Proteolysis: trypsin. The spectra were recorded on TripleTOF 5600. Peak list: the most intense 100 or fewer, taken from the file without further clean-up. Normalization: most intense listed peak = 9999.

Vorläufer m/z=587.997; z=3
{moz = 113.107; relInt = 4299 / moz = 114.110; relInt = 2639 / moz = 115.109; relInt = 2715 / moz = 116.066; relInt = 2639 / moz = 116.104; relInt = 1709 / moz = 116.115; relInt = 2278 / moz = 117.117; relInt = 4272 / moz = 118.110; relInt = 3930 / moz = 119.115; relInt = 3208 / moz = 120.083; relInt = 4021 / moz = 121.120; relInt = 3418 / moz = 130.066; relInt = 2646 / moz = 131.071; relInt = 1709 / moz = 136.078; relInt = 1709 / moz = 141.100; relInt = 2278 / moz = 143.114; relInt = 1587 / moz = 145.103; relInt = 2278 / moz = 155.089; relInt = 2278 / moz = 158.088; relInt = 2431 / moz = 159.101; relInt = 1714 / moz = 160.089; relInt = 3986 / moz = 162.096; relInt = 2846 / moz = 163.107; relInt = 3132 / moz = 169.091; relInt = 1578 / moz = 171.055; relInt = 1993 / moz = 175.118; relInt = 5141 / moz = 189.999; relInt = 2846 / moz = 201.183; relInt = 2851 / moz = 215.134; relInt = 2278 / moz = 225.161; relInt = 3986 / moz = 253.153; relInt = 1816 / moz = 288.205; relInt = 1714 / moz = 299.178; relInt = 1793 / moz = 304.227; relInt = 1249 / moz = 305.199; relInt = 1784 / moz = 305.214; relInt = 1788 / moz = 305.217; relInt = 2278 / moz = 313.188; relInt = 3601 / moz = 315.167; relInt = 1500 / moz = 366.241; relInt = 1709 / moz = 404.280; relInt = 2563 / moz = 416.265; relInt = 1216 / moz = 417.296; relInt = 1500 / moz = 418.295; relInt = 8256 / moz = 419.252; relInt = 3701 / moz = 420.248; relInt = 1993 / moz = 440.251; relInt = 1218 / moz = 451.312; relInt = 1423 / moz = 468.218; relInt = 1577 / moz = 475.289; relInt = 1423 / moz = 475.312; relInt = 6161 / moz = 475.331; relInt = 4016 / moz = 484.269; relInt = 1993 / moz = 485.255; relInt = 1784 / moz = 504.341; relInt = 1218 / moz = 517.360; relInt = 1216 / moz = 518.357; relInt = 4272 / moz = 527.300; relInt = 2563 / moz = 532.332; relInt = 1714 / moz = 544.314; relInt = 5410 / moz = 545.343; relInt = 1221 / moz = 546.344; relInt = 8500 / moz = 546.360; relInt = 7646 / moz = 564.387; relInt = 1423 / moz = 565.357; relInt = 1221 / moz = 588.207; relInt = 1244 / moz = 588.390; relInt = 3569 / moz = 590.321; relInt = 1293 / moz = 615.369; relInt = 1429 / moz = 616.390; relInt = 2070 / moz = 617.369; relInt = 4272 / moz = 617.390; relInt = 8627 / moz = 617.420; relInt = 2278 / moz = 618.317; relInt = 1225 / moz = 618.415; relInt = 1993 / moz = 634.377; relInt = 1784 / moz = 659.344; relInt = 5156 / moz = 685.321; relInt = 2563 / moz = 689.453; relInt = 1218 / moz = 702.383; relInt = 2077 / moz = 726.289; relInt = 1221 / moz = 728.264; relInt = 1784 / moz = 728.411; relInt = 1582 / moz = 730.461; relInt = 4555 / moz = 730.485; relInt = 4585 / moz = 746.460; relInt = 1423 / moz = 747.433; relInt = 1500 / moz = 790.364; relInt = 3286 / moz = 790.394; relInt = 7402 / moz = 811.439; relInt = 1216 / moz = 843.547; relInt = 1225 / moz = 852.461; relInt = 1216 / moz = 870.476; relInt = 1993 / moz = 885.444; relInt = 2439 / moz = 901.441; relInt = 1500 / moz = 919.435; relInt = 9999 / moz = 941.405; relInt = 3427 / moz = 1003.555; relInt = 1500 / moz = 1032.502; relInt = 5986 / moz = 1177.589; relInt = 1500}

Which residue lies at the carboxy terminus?
R, arginine.

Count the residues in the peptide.
13 residues in total.

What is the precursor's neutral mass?
In daltons, 1760.969, from (m/z − 1.00728) × 3.

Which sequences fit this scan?
1. (itraq8)-LGAALIEMDQQLR [99%]

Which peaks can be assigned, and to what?
175.118 y1, 288.205 y2, 416.265 y3, 544.314 y4, 659.344 y5, 790.394 y6, 919.435 y7, 1032.502 y8, 418.295 b1, 475.312 b2, 546.360 b3, 617.390 b4, 730.485 b5, 843.547 b6, 527.300 y4-17, 518.357 a3, 313.188 GAAL internal, 305.214 intact tag, 113.107 reporter, 114.110 reporter, 115.109 reporter, 116.104 reporter, 116.115 reporter, 117.117 reporter, 118.110 reporter, 119.115 reporter, 121.120 reporter

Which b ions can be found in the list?
b1, b2, b3, b4, b5 and b6.